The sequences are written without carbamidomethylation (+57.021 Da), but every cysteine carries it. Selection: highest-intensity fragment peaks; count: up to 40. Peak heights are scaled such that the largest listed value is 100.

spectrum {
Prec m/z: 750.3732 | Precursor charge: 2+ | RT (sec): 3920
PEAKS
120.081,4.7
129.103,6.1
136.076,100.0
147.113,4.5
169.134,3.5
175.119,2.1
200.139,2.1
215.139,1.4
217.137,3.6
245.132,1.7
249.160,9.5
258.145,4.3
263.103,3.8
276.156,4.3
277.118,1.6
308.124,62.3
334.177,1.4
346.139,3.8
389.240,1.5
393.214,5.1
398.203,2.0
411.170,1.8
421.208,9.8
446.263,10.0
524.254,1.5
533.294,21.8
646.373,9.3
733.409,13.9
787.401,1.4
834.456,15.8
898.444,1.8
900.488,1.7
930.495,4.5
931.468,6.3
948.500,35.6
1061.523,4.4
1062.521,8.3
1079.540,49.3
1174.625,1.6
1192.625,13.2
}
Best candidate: SGYIMNTSISGLEK
ID confidence: 99%
Modified residues: none | Chemical formula: C64H106N16O23S | Explained intensity: 90% | Bond coverage: 11 of 13 | Protein match: NADH dehydrogenase [ubiquinone] iron-sulfur protein 1, mitochondrial (LOC101263481, A0A3Q7JJ90)
Matched peaks: 147.113 [y1]; 276.156 [y2]; 389.240 [y3]; 446.263 [y4]; 533.294 [y5]; 646.373 [y6]; 733.409 [y7]; 834.456 [y8]; 948.500 [y9]; 1079.540 [y10]; 1192.625 [y11]; 308.124 [b3]; 421.208 [b4]; 129.103 [y1-H2O]; 258.145 [y2-H2O]; 930.495 [y9-H2O]; 931.468 [y9-NH3]; 1061.523 [y10-H2O]; 1062.521 [y10-NH3]; 393.214 [a4]; 217.137 [int(IM-CO)]; 245.132 [int(IM)]; 334.177 [int(GYI)]; 136.076 [immonium Y]

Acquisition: In terms of species, the sample is from Solanum lycopersicum. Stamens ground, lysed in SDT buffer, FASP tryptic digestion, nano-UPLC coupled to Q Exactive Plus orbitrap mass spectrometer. Conditions of this sample: strain: Micro-Tom; material: stamens from 10 mm floral buds. Proteins were subjected to digestion with trypsin.